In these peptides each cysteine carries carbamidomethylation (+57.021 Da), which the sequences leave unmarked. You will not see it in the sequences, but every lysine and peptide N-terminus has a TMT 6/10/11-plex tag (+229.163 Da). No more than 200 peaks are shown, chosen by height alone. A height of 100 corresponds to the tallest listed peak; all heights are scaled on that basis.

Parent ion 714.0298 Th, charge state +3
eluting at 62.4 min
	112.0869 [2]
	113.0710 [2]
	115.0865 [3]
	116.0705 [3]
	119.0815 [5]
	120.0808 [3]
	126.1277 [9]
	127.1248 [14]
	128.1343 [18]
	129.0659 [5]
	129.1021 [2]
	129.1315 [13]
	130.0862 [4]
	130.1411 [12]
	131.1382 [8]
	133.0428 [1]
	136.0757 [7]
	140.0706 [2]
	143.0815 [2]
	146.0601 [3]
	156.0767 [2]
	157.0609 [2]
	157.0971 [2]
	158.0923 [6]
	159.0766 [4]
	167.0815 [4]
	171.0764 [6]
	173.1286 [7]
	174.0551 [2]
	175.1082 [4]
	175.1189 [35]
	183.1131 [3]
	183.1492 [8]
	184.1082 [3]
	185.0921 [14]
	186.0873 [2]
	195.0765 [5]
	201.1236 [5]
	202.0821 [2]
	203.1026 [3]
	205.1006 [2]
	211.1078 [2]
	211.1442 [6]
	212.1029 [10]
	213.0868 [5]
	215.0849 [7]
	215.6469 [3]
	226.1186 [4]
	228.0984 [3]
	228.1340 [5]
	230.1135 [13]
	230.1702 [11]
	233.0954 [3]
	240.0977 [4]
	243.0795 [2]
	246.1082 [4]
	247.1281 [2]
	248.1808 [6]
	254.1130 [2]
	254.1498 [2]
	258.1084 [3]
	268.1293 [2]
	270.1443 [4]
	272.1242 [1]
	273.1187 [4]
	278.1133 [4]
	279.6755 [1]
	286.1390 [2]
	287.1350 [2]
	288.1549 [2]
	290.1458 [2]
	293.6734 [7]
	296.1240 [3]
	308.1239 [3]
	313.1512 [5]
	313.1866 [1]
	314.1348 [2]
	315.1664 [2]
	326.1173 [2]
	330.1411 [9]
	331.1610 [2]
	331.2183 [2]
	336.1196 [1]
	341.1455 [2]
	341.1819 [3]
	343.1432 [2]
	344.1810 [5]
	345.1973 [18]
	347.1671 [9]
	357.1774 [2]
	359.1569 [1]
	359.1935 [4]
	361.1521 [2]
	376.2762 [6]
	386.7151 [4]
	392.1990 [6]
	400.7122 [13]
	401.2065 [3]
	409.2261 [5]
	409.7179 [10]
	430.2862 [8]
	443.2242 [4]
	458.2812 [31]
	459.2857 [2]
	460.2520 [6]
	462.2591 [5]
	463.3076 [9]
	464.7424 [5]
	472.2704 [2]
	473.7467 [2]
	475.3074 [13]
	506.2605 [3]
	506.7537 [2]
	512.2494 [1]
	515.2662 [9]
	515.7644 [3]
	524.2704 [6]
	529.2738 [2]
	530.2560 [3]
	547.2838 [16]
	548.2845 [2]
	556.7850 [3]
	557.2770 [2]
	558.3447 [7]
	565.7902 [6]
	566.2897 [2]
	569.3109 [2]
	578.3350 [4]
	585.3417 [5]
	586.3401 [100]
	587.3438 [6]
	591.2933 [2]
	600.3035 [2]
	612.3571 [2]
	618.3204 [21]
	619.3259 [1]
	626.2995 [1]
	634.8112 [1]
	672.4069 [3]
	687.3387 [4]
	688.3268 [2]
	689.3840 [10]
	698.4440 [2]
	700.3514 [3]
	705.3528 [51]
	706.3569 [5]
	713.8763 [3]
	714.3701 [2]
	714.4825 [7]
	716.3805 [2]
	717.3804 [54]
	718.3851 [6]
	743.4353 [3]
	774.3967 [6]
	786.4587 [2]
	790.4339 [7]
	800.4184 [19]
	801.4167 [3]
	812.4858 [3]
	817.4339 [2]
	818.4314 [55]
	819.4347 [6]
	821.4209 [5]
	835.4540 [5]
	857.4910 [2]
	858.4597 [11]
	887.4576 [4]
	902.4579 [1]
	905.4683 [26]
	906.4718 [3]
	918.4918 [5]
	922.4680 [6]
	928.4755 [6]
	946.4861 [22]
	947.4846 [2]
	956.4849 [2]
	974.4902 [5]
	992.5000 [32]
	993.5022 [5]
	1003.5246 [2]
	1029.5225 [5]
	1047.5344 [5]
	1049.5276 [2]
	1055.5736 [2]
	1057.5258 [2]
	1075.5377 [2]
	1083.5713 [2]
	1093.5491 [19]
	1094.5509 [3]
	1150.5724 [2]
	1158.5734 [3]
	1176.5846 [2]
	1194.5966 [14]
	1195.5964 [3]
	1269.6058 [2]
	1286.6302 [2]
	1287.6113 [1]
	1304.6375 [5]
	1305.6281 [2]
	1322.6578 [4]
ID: DIQMTQTTSSLSASLGDR
Conf.: almost certain
Elemental formula: C84[13C]4H151N24[15N]O34S | Calculated monoisotopic mass: 2139.0681 Da | Cleavages seen: 17 of 17 | Observed mass: 2139.068 Da
Annotated peaks: {"586.34": "b3", "818.43": "b5", "717.38": "b4", "705.35": "y7", "175.12": "y1", "992.50": "y10", "458.28": "b2", "905.47": "y9", "946.49": "b6", "618.32": "y6", "800.42": "b5-H2O", "1093.55": "y11", "128.13": "reporter ion", "345.20": "b1", "547.28": "y5", "1194.60": "y12", "127.12": "reporter ion", "185.09": "TT-H2O internal", "400.71": "y8-H2O^2", "129.13": "reporter ion", "230.11": "TQ internal", "130.14": "reporter ion", "230.17": "intact tag", "689.38": "a4", "409.72": "y8^2", "212.10": "TQ-H2O internal", "347.17": "y3", "330.14": "y3-NH3", "126.13": "reporter ion", "131.14": "reporter ion", "430.29": "a2", "558.34": "a3", "173.13": "SL-CO internal", "790.43": "a5", "215.08": "MT-H2O internal", "158.09": "y1-NH3", "587.34": "b3 13C", "460.25": "y4", "819.43": "b5 13C", "928.48": "b6-H2O", "718.39": "b4 13C", "201.12": "SL internal", "993.50": "y10 13C", "918.49": "a6", "1047.53": "b7", "1304.64": "b10-H2O", "974.49": "y10-H2O", "706.36": "y7 13C", "1029.52": "b7-H2O", "313.15": "TQT-H2O internal", "270.14": "SSL-H2O internal", "1322.66": "b10", "443.22": "y4-NH3", "359.19": "SLSA internal", "175.11": "TT-CO internal", "273.12": "y2-NH3", "687.34": "y7-H2O", "246.11": "SAS internal", "887.46": "y9-H2O", "159.08": "SA internal", "906.47": "y9 13C", "203.10": "TT internal", "401.21": "y8-NH3^2", "801.42": "b5-H2O 13C", "1094.55": "y11 13C", "228.10": "SAS-H2O internal", "1195.60": "y12 13C", "233.10": "MT internal", "700.35": "b4-NH3", "530.26": "y5-NH3", "183.11": "SL-H2O internal", "112.09": "imm. R-NH3", "286.14": "LGD internal", "1176.58": "y12-H2O", "548.28": "y5 13C", "1075.54": "y11-H2O", "947.48": "b6 13C", "205.10": "MT-CO internal", "343.14": "QMT-H2O internal", "288.15": "SSL internal", "290.15": "y2", "529.27": "y5-H2O", "569.31": "b3-NH3", "331.16": "TQT internal", "688.33": "y7-NH3", "459.29": "b2 13C", "361.15": "QMT internal", "619.33": "y6 13C"}

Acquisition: Material from Homo sapiens was analysed. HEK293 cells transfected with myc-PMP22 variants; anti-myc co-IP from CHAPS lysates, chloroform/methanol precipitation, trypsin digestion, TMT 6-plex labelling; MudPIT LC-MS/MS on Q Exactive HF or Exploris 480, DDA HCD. Sample details: strain: HEK293; material: cell lysate; treatment: anti-myc co-immunoprecipitation (PMP22 bait); extract: anti-myc immunoprecipitate; method: TMT 6-plex, MudPIT LC-MS/MS. Digestion protease: trypsin. MS/MS fragmentation: HCD.